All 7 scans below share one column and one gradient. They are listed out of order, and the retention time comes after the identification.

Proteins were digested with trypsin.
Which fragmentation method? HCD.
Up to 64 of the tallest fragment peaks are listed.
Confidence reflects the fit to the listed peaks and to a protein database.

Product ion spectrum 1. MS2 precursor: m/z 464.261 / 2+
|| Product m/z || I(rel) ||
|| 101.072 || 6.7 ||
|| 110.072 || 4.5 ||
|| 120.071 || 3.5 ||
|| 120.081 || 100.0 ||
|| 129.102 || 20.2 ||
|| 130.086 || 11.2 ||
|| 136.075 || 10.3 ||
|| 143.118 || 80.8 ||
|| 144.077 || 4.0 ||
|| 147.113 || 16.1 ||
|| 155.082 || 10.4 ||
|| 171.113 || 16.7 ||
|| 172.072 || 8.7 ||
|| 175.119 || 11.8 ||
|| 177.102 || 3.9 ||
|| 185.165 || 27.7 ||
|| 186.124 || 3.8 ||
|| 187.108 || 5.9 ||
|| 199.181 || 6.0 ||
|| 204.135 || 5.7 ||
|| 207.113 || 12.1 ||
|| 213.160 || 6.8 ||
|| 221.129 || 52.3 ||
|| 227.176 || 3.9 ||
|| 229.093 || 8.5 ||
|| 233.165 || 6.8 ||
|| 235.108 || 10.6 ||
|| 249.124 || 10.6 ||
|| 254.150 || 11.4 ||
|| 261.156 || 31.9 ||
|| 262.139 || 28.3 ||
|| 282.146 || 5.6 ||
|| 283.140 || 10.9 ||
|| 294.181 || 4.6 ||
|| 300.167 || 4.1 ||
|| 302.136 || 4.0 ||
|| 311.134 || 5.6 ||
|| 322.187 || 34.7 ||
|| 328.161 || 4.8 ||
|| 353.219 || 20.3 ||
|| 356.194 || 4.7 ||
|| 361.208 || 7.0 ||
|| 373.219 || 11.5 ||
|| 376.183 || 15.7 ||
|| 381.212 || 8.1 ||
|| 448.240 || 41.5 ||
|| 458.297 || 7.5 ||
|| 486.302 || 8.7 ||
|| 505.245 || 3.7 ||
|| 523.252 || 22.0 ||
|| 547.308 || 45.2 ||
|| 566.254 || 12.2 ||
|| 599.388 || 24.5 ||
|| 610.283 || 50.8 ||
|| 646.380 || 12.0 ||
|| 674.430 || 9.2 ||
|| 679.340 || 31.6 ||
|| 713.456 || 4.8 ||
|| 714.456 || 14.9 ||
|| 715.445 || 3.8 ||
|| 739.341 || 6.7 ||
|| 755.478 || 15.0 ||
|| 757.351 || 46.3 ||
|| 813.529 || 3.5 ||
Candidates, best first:
- [Gln->pyro-Glu]-QGLVVSVDK, probability 99%
Identified fragments:
101.072	immonium Q
129.102	y1-H2O
130.086	y1-NH3
147.113	y1
254.150	a3
262.139	y2
282.146	b3
353.219	a4
361.208	y3
381.212	b4
448.240	y4
547.308	y5
646.380	y6
RT (min): 86.1

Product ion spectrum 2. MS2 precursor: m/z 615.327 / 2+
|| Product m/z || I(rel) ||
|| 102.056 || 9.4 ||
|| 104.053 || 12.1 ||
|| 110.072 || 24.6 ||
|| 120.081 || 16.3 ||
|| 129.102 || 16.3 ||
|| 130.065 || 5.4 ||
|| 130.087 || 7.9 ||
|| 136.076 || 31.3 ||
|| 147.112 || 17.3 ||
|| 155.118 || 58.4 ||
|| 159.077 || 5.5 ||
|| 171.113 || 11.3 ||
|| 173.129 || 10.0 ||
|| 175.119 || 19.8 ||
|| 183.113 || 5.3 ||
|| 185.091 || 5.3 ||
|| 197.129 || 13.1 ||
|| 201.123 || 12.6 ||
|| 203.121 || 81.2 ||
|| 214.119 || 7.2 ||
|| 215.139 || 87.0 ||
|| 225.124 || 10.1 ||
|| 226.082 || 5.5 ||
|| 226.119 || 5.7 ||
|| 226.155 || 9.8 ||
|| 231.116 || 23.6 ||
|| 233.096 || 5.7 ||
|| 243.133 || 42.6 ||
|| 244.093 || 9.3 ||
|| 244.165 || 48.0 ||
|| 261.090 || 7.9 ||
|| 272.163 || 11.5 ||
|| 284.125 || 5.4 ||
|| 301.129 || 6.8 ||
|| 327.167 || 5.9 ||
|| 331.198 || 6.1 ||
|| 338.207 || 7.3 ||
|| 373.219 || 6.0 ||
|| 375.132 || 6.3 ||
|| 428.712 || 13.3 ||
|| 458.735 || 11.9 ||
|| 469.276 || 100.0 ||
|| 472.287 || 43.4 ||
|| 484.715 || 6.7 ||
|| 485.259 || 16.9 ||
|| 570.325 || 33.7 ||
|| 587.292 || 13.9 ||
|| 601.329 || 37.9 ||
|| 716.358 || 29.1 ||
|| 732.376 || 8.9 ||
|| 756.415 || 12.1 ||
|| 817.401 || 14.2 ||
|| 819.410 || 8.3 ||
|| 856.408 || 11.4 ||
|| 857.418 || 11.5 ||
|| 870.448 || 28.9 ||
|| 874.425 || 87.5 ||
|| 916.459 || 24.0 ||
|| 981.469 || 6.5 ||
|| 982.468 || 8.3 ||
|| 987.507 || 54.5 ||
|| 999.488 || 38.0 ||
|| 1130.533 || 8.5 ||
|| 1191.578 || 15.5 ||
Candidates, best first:
- EILGTDEPTVR, probability 90%
Identified fragments:
102.056	a1
175.119	y1
215.139	a2
225.124	b2-H2O
243.133	b2
338.207	b3-H2O
428.712	y8-H2O^2+
472.287	y4
601.329	y5
716.358	y6
817.401	y7
856.408	y8-H2O
857.418	y8-H2O iso1
874.425	y8
987.507	y9
RT (min): 67.0

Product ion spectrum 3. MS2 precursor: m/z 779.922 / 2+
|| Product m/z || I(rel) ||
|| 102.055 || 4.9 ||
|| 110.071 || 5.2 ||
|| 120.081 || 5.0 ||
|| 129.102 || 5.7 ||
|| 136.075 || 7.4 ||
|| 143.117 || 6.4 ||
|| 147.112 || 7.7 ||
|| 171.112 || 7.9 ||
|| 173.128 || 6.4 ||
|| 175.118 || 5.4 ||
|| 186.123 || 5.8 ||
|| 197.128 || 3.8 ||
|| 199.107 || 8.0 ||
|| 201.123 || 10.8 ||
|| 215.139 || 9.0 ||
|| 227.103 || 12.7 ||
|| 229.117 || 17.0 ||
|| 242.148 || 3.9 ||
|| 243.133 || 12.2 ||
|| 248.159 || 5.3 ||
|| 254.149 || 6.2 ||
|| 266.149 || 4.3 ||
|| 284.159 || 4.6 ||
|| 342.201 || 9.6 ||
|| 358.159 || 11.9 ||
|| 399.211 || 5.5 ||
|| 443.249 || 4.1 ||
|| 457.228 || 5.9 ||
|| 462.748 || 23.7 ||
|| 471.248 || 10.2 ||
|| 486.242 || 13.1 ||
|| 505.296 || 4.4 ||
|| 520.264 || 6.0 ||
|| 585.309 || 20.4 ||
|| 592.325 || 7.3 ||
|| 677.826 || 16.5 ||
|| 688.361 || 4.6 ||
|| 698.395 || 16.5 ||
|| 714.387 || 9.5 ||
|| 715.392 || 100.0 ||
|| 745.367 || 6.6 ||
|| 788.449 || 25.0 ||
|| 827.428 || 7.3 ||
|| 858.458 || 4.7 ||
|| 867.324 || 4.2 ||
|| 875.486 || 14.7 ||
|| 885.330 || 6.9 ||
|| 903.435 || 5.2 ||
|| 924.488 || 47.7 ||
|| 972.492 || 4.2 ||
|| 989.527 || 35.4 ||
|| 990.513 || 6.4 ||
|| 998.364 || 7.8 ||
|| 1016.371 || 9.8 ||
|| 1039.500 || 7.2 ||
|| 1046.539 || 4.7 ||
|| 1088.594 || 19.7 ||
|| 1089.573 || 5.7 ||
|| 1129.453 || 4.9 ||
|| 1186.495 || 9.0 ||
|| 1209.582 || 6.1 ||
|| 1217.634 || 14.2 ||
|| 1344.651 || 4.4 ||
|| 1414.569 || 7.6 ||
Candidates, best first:
- IDIEVNSPVSGTVTK, probability 99%
Identified fragments:
102.055	immonium E
129.102	y1-H2O
147.112	y1
201.123	a2
229.117	b2
248.159	y2
266.149	int. SPV-H2O
284.159	int. SPV
342.201	b3
358.159	int. DIE
443.249	a4
457.228	int. DIEV
471.248	b4
505.296	y5
592.325	y6
788.449	y8
858.458	y9-NH3
875.486	y9
972.492	y10-NH3
989.527	y10
1088.594	y11
1217.634	y12
RT (min): 83.9

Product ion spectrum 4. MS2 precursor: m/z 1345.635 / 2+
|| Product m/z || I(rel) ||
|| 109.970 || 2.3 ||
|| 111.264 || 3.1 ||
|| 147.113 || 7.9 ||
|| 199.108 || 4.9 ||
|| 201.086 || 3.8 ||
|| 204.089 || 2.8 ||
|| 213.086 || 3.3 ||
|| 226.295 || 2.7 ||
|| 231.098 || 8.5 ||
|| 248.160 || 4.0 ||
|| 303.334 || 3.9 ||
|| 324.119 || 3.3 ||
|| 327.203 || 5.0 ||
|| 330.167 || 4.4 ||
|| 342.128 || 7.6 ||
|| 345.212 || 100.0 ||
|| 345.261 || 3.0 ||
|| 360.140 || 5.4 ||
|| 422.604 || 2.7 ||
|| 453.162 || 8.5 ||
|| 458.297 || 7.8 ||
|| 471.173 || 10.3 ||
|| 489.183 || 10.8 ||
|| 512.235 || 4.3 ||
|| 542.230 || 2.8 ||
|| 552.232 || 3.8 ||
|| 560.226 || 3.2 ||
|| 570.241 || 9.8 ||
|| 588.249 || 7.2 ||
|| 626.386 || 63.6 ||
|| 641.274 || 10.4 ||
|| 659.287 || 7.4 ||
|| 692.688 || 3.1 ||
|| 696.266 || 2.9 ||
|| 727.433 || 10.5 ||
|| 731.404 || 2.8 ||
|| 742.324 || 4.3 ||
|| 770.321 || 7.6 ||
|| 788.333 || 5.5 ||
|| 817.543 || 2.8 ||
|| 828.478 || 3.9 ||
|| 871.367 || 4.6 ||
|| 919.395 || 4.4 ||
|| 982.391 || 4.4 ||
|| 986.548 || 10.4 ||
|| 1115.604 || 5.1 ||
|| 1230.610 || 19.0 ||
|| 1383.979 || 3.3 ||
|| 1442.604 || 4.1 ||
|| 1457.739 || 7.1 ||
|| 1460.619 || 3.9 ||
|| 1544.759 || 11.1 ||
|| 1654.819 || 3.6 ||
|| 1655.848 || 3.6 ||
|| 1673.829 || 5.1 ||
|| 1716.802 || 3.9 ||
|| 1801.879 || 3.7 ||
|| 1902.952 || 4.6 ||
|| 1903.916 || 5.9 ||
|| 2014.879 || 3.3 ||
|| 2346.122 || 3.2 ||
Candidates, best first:
- EETEVAETEQSNIDESATTPAIPTK, probability 98%
Identified fragments:
147.113	y1
199.108	int. TP
201.086	int. AE
231.098	a2
248.160	y2
327.203	y3-H2O
330.167	int. TEV
342.128	b3-H2O
345.212	y3
360.140	b3
458.297	y4
471.173	b4-H2O
489.183	b4
570.241	b5-H2O
588.249	b5
626.386	y6
641.274	b6-H2O
659.287	b6
727.433	y7
770.321	b7-H2O
788.333	b7
828.478	y8
871.367	b8-H2O
986.548	y10
1115.604	y11
1230.610	y12
1457.739	y14
1460.619	b13
1544.759	y15
1654.819	y16-H2O
1801.879	y17
RT (min): 81.3

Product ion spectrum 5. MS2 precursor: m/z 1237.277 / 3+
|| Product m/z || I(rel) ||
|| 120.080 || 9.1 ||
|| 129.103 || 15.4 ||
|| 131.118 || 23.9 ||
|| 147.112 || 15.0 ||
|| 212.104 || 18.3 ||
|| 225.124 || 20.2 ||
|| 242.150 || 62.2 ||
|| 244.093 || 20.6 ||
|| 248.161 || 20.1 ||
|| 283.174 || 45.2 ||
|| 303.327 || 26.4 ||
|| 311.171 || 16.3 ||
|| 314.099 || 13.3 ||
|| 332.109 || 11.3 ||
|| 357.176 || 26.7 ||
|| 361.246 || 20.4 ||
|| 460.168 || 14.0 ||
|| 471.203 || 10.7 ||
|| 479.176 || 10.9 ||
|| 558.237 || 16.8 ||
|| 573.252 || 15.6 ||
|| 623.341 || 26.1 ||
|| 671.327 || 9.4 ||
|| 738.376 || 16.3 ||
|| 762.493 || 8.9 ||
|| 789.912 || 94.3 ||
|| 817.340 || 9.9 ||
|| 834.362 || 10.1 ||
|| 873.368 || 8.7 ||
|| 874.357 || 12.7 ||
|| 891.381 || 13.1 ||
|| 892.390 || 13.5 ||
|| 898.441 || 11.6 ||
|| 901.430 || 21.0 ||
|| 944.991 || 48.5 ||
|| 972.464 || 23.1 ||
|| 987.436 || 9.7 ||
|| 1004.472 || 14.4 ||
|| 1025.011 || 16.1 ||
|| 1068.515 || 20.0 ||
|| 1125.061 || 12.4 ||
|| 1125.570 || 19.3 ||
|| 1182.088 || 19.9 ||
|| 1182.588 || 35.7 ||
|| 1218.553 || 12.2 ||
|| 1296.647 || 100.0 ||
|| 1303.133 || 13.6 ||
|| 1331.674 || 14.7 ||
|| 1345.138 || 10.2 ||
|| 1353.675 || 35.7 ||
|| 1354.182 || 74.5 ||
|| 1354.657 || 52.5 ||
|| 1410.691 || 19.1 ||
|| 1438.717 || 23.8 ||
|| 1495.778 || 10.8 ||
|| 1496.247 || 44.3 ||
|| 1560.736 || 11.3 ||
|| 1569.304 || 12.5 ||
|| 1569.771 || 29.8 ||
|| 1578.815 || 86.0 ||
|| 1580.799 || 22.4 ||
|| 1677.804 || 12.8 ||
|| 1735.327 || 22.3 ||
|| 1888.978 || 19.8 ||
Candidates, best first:
- IQDSEFNGITELNLSC[Carbamidomethyl]PNVPGKPQVAYDFDLTK, probability 99%
Identified fragments:
120.080	immonium F
129.103	y1-H2O
147.112	y1
212.104	int. PN
225.124	b2-NH3
242.150	b2
244.093	int. QD
248.161	y2
283.174	int. PGK
311.171	int. PNV
314.099	int. DSE-H2O
332.109	int. DSE
357.176	b3
361.246	y3
460.168	int. QDSE
471.203	int. C[Carbamidomethyl]PNV
479.176	int. DSEF
573.252	b5
623.341	y5
738.376	y6
789.912	y14^2+
817.340	b7-NH3
834.362	b7
873.368	b8-H2O
874.357	b8-NH3
891.381	b8
892.390	b8 iso1
901.430	y7
944.991	y17^2+
972.464	y8
987.436	b9-NH3
1004.472	b9
1025.011	y18^2+
1068.515	y19^2+
1125.061	y20^2+
1125.570	y20^2+ iso1
1182.088	y21^2+
1182.588	y21^2+ iso1
1296.647	y11
1303.133	y23^2+
1353.675	y24^2+
1354.182	y24^2+ iso1
1438.717	y26^2+
1569.304	y28^2+
1578.815	y14
1888.978	y17
RT (min): 120.1

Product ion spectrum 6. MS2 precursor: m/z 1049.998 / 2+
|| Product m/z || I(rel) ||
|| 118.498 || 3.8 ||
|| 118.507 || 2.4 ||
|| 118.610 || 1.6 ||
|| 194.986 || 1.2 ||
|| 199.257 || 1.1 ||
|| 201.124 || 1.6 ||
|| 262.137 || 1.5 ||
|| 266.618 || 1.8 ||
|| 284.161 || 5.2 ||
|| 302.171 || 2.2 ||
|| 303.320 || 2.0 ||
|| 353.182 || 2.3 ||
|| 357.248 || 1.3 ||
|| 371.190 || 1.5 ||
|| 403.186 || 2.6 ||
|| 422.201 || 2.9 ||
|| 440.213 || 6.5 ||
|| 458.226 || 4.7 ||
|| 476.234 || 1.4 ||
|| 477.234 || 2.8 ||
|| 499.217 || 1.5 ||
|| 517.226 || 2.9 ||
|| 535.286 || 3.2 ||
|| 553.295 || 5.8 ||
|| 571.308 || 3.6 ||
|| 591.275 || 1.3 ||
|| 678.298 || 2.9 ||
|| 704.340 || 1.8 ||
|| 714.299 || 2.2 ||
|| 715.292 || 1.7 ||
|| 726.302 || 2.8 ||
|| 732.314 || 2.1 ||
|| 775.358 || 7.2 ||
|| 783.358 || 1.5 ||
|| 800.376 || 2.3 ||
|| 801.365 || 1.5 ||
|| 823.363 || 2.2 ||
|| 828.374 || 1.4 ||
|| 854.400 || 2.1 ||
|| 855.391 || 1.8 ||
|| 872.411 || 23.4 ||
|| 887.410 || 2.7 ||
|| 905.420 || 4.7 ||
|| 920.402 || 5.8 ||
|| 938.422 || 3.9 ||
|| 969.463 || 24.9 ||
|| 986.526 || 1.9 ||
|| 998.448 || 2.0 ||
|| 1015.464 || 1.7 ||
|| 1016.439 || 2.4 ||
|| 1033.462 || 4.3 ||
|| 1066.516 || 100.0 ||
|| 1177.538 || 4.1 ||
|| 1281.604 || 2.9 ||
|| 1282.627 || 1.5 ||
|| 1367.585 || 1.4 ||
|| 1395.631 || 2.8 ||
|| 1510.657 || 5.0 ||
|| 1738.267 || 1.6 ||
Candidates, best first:
- STISSIDNSQPPPPSNTNDK, probability 99%
Identified fragments:
201.124	int. IS
262.137	y2
284.161	b3-H2O
302.171	b3
371.190	b4-H2O
458.226	b5-H2O
476.234	b5
477.234	y4
571.308	b6-H2O
591.275	y5
678.298	y6
704.340	b7
775.358	y7
800.376	b8-H2O
801.365	b8-NH3
854.400	y8-H2O
855.391	y8-NH3
872.411	y8
887.410	b9-H2O
905.420	b9
969.463	y9
1015.464	b10-H2O
1016.439	b10-NH3
1033.462	b10
1066.516	y10
1177.538	y11-NH3
1281.604	y12
1395.631	y13
1510.657	y14
RT (min): 56.6

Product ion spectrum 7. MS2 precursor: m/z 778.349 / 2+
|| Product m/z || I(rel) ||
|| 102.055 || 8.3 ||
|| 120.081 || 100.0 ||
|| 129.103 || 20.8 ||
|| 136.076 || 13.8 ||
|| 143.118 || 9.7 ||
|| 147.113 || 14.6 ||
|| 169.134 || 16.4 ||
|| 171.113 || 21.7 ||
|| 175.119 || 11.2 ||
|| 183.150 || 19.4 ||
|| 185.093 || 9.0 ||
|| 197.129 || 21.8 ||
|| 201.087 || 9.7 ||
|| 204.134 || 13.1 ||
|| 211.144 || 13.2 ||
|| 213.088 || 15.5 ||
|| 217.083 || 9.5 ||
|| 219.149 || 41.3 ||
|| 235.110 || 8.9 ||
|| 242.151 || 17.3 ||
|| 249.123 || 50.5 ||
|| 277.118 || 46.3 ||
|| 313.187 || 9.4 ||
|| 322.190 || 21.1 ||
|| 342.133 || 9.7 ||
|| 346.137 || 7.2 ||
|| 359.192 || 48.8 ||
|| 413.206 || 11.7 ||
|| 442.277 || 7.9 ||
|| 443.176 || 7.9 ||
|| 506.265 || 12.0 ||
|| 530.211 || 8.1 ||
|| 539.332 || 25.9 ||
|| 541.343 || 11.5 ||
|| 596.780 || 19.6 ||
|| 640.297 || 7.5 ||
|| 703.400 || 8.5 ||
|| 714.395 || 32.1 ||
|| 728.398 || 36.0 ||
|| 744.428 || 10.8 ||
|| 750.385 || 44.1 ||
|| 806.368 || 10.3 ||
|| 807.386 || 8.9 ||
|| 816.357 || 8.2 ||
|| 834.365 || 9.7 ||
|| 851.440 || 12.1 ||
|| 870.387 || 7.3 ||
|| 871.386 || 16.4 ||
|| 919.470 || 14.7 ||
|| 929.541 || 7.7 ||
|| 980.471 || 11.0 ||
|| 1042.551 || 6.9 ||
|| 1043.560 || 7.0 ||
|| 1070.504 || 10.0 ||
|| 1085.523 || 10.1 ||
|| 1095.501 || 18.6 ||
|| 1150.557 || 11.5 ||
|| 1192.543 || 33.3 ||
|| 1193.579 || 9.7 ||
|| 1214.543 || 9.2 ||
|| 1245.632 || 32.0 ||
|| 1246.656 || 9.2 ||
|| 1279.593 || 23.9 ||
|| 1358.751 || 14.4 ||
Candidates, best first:
- FESPDETPFFPDK, probability 99%
Identified fragments:
102.055	immonium E
120.081	immonium F
129.103	y1-H2O
147.113	y1
249.123	a2
277.118	b2
342.133	int. PDE
346.137	b3-H2O
359.192	y3
443.176	int. PDET
506.265	y4
596.780	y10^2+
640.297	y11^2+
750.385	y6
851.440	y7
980.471	y8
1095.501	y9
1192.543	y10
1279.593	y11
RT (min): 96.0